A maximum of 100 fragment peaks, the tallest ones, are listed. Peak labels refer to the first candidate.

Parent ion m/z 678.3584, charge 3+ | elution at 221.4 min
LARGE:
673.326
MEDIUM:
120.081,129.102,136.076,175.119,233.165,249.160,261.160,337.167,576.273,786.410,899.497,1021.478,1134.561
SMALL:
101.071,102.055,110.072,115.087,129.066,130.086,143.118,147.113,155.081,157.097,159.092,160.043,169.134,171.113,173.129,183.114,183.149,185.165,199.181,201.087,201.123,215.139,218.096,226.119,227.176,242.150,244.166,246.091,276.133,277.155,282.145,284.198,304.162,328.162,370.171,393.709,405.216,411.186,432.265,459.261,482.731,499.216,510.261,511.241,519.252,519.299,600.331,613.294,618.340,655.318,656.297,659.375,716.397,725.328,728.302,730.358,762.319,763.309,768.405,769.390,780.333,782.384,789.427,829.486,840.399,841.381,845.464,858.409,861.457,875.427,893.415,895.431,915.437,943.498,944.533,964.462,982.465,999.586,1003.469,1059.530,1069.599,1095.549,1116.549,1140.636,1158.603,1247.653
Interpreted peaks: 175.119 [y1], 304.162 [y2], 519.252 [y4], 576.273 [y5], 673.326 [y6], 337.167 [y6++], 786.410 [y7], 393.709 [y7++], 899.497 [y8], 1069.599 [y10], 1140.636 [y11], 277.155 [b2], 405.216 [b3], 780.333 [b7], 893.415 [b8], 964.462 [b9], 1021.478 [b10], 1134.561 [b11], 1247.653 [b12], 655.318 [y6-H2O], 656.297 [y6-NH3], 328.162 [y6-H2O++], 768.405 [y7-H2O], 769.390 [y7-NH3], 762.319 [b7-H2O], 763.309 [b7-NH3], 1003.469 [b10-H2O], 1116.549 [b11-H2O], 249.160 [a2], 129.066 [internal AG], 143.118 [internal GL-CO], 155.081 [internal PG], 171.113 [internal GL], 199.181 [internal LL-CO], 227.176 [internal LL], 242.150 [internal LQ], 284.198 [internal GLL], 370.171 [internal PGSQ], 499.216 [internal PGSQE], 101.071 [immonium Q], 102.055 [immonium E], 136.076 [immonium Y]
Interpretation: YLQGTGC[Carbamidomethyl]IAGLLLPGSQER
Confidence: 0.99
Other contenders: none
Molecular formula: C88H145N25O28S
Mass error: +6.0 ppm
Species: Homo sapiens
Precursor neutral mass: 2032.053 Da
Order taken from the database: Y1-L2, G4-C7, S16-Q17

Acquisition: The sample derives from Homo sapiens. Protease: trypsin. Precursors were fragmented using HCD.